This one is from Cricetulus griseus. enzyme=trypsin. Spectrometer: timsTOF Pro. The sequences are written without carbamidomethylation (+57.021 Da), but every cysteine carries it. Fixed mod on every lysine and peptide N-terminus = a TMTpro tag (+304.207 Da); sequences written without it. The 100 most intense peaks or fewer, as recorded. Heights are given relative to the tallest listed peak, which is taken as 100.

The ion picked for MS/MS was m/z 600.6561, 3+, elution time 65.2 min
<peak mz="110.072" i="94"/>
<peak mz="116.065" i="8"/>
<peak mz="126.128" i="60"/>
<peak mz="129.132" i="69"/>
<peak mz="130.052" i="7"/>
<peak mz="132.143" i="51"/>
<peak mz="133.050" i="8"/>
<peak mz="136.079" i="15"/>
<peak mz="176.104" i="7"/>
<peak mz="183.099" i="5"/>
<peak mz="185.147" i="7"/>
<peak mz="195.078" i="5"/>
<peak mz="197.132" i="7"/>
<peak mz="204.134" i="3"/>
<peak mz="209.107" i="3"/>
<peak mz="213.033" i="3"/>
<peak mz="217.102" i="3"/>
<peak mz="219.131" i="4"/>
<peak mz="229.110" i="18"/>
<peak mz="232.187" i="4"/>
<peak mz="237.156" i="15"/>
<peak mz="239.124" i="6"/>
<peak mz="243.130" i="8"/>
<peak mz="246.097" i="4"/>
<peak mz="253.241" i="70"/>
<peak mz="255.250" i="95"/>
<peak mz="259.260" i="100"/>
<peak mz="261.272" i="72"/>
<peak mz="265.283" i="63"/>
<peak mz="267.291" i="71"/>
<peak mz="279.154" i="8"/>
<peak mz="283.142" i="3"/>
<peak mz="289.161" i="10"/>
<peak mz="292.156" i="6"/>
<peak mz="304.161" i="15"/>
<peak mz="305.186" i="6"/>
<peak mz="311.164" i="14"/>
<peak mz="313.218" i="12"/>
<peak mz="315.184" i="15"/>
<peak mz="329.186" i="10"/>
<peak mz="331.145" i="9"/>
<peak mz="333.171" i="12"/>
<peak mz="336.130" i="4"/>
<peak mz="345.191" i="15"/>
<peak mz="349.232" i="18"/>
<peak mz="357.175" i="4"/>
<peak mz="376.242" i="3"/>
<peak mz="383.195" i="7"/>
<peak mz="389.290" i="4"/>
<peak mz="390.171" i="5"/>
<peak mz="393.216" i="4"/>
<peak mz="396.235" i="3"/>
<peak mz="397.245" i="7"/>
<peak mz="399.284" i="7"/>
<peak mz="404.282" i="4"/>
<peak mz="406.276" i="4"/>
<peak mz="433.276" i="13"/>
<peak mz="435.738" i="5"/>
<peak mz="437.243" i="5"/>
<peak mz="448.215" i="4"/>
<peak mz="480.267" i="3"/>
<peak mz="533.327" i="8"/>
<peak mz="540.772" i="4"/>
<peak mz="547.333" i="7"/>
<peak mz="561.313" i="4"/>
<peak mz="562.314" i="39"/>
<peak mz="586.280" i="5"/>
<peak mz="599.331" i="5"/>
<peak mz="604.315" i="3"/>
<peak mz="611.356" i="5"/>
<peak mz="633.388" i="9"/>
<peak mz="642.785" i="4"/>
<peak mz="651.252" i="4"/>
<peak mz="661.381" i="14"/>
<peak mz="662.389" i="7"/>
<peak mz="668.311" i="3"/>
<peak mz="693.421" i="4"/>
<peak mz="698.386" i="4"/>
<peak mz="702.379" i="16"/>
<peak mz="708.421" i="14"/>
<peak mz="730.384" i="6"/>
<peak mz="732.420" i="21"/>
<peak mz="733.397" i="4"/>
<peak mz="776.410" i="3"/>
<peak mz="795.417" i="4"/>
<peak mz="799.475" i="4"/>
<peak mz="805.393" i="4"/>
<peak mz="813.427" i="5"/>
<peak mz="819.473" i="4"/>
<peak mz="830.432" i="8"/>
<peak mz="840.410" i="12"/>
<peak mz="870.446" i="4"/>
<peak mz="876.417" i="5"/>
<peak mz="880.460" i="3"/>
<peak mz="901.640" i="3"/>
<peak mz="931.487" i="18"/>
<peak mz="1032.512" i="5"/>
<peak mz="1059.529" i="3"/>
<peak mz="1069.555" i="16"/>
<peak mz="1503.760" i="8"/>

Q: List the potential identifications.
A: AGEVAHTQVLADER
Estimated confidence: high

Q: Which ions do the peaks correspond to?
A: y2 304.16, y6 702.38, y7 830.43, y8 931.49, b2 433.28, b3 562.31, b4 661.38, b5 732.42, b13²⁺ 813.43, y5-NH3 586.28, a4 633.39, immonium H 110.07, reporter 126.13, reporter 129.13, reporter 132.14, b4 isotope 662.39

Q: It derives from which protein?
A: Semaphorin-3B (Sema3b, G3H8C9), residues 608 to 621; number of other genes with the same peptide: 1.

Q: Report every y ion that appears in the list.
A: y2, y6, y7 and y8.

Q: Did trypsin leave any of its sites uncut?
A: No missed cleavages.

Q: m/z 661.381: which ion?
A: m/z 661.381 represents b4, namely the first 4 residues (AGEV), charge 1+.